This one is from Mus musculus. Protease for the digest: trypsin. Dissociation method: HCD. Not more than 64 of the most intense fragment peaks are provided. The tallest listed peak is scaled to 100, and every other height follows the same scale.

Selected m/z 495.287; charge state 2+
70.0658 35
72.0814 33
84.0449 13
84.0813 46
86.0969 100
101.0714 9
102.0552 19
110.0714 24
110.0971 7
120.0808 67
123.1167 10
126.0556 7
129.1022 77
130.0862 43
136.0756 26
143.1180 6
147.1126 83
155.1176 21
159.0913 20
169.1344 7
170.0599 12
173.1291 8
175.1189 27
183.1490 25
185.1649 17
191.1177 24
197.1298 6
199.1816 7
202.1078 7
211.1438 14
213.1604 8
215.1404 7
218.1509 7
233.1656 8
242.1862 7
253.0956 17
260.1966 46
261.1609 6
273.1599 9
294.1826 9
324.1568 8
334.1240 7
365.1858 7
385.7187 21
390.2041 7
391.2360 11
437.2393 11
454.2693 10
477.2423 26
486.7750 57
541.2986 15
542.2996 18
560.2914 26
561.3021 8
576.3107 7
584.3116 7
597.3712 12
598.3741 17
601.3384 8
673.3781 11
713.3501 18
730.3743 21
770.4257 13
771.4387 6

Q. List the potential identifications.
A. (+26.02)-KGEIFELK, highly likely

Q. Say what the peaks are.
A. 84.0449 -> immonium E-H2O, 84.0813 -> immonium K-NH3, 86.0969 -> immonium L/I, 102.0552 -> immonium E, 120.0808 -> immonium F, 129.1022 -> y1-H2O, 130.0862 -> y1-NH3, 147.1126 -> y1, 155.1176 -> b1, 242.1862 -> y2-H2O, 260.1966 -> y2, 324.1568 -> b3-NH3, 390.2041 -> int EIF, 437.2393 -> b4-NH3, 454.2693 -> b4, 486.7750 -> precursor-NH3++, 584.3116 -> b5-NH3, 601.3384 -> b5, 713.3501 -> b6-NH3, 730.3743 -> b6

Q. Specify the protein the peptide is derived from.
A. AP-1 complex subunit beta-1 (Ap1b1, O35643), residues 12 to 19; the same sequence is also encoded elsewhere (other genes: 1).